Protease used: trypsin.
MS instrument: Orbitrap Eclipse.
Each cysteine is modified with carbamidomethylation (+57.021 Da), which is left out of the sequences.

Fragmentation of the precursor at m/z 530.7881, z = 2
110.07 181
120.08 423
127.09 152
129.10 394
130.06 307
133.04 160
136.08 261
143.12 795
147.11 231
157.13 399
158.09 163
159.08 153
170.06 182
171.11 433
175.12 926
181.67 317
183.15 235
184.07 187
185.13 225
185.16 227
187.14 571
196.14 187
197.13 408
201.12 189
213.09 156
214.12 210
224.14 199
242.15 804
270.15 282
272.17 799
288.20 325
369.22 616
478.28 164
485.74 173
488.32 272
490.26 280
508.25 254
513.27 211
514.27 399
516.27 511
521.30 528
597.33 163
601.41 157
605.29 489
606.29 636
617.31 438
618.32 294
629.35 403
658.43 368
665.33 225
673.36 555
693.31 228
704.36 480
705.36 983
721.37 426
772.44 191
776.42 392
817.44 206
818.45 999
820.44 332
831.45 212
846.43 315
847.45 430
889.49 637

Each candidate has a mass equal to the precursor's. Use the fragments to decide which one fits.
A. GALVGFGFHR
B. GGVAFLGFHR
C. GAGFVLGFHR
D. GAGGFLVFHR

It's B: GGVAFLGFHR.

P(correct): 99%
Peaks accounted for:
mz,ion
110.07,imm. H
120.08,imm. F
158.09,y_1-NH3
175.12,y_1
214.12,b_3
516.27,y_4
629.35,y_5
776.42,y_6
847.45,y_7
Probably mixed in: HVQLAGDVVGADALAR, charge 3, m/z 531.29; its peaks: b_4 478.28, y_7 673.36, b_7 721.37, y_8 772.44